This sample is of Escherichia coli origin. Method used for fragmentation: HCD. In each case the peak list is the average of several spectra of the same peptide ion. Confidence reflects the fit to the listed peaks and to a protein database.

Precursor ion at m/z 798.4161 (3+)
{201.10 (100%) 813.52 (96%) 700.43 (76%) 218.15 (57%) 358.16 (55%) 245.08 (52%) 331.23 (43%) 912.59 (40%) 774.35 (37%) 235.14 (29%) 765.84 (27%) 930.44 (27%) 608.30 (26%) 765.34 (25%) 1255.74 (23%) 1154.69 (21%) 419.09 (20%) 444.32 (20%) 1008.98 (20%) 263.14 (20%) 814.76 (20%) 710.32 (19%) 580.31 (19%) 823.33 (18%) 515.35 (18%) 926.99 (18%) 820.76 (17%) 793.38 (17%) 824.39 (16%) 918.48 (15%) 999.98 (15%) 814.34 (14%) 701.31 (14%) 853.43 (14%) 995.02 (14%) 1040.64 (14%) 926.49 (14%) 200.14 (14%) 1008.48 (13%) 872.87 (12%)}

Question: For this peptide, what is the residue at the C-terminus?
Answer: Residue: lysine (K).

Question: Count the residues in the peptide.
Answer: Its length is 22 residues.

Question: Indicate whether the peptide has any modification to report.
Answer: Yes. What should be reported: phosphorylation on H9.

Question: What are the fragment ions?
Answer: 218.15 (y2), 331.23 (y3), 444.32 (y4), 515.35 (y5), 700.43 (y7), 813.52 (y8), 912.59 (y9), 1040.64 (y10), 1154.69 (y11), 1255.74 (y12), 245.08 (b2), 358.16 (b3), 608.30 (b5), 793.38 (b8), 200.14 (y2-H2O), 580.31 (a5)

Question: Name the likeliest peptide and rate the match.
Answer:
- EDLLHGGAH(+79.97)KTNQVLGQALLAK, probability 0.99

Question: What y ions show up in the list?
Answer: y2, y3, y4, y5, y7, y8, y9, y10, y11 and y12.